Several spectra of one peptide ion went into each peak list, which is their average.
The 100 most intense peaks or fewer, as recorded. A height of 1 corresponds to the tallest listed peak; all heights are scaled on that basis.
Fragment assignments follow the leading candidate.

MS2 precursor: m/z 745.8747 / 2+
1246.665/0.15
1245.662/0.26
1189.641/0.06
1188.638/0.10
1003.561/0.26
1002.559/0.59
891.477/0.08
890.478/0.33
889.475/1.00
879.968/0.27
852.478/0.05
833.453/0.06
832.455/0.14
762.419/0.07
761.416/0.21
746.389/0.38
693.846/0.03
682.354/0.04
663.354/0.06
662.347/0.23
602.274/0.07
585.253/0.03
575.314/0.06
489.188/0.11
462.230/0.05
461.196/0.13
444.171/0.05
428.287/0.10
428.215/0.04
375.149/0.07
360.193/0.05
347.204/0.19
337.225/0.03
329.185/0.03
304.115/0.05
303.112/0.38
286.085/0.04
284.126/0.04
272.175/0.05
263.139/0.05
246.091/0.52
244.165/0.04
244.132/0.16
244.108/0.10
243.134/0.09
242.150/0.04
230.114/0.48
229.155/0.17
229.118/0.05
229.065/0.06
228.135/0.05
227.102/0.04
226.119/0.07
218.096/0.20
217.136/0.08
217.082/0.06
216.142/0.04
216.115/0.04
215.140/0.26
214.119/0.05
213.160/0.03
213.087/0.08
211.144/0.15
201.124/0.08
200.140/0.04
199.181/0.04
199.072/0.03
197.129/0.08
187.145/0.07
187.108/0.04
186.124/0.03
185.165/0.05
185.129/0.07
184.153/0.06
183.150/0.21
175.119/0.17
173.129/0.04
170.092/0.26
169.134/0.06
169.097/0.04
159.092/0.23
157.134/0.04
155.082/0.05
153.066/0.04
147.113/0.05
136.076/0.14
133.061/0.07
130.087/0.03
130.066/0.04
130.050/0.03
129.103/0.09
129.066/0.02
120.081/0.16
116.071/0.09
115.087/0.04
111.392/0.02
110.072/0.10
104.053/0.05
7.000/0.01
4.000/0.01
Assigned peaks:
imm. M: 104.05
GA internal: 129.07
imm. W: 159.09
VS-H2O internal: 169.10
SL-CO internal: 173.13
y1: 175.12
VS internal: 187.11
SL internal: 201.12
GW-CO internal: 216.12
a2: 218.10
GAV internal: 228.14
b2-NH3: 229.07
LD internal: 229.12
LGA internal: 242.15
GW internal: 244.11
b2: 246.09
b3-NH3: 286.09
b3: 303.11
b3+i: 304.12
y3: 347.20
MGW internal: 375.15
a4: 461.20
y4: 462.23
b4: 489.19
y5: 575.31
b5-NH3: 585.25
b5: 602.27
y6: 662.35
y6+i: 663.35
y7: 761.42
y7+i: 762.42
y8: 832.46
y8+i: 833.45
y9: 889.48
y9+i: 890.48
y9+2i: 891.48
y10: 1002.56
y10+i: 1003.56
y11: 1188.64
y11+i: 1189.64
y12: 1245.66
y12+i: 1246.67
Likeliest peptide: NMGWLGAVSLDATR (99%)
Mods: none
Theoretical neutral mass: 1489.7347 Da
Backbone bonds with an ion: 11 of 13
Order taken from the database: N1-M2, A12-T13

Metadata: In terms of species, the sample is from Escherichia coli. The fragmentation method was HCD.